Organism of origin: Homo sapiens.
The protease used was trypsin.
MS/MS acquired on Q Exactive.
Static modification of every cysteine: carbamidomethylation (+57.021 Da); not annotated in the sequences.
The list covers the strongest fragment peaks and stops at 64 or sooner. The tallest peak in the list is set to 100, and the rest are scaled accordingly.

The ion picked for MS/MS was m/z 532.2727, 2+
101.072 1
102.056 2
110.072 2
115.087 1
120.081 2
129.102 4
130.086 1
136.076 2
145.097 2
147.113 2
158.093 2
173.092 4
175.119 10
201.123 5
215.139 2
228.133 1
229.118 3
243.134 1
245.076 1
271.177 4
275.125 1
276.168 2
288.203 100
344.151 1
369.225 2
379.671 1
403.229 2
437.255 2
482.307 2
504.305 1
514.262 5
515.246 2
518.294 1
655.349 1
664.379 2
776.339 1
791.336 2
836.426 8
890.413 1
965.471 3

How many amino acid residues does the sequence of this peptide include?
The peptide is 9 residues long.

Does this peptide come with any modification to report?
No modification to report.

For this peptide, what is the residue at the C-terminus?
The residue is arginine (R).

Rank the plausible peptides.
TLFSPDDLR 85%

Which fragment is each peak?
288.203 (y2); 175.119 (y1); 201.123 (int(DL-CO)); 271.177 (y2-NH3); 229.118 (int(DL)); 158.093 (y1-NH3); 120.081 (Imm-F); 403.229 (y3); 215.139 (b2); 776.339 (b7)

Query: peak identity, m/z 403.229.
The ion at m/z 403.229 is y3, corresponding to the last 3 residues (DLR), charge 1+.

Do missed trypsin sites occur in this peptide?
No, none.